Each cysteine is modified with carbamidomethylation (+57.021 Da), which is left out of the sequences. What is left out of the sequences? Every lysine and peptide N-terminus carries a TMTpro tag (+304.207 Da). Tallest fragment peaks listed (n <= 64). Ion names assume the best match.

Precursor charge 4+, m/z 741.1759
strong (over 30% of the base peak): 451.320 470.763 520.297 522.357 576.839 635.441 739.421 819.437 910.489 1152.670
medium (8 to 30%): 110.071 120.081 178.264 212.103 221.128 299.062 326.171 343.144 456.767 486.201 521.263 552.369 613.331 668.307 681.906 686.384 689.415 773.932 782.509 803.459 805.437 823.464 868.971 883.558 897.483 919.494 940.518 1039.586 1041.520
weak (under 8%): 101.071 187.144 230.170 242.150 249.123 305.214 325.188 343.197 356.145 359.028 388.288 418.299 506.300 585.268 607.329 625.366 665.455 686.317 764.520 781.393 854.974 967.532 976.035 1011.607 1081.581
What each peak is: 451.320 y1, 522.357 y2, 635.441 y3, 782.509 y4, 883.558 y5, 1011.607 y6, 418.299 b1, 689.415 b4, 803.459 b5, 940.518 b6, 470.763 b6(2+), 1039.586 b7, 520.297 b7(2+), 1152.670 b8, 576.839 b8(2+), 625.366 b9(2+), 681.906 b10(2+), 739.421 b11(2+), 819.437 b12(2+), 868.971 b13(2+), 919.494 b14(2+), 976.035 b15(2+), 910.489 b14-H2O(2+), 1081.581 b17-H2O(2+), 221.128 internal-TF-CO, 242.150 internal-LQ, 249.123 internal-TF, 325.188 internal-TLQ-H2O, 326.171 internal-PLD, 343.197 internal-TLQ, 486.201 internal-PLDC, 585.268 internal-PLDCV, 686.317 internal-PLDCVT, 101.071 Q immonium, 110.071 H immonium, 120.081 F immonium, 305.214 cleaved tag
Candidates, best first:
1) IGVDNHVLPLDCVTLQTFLAK - firm
Formula: C122[13C]14H223N29[15N]4O37S
Bonds covered: 18 of 20
From protein: Glycogen debranching enzyme (Agl, F8VPN4)
Protein positions: 115-135

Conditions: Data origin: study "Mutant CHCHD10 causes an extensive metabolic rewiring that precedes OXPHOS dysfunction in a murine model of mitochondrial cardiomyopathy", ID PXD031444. The biological material was derived from Mus musculus. Sample details: material: heart. enzyme=trypsin. Spectra from Orbitrap Fusion Lumos, fragmentation method HCD.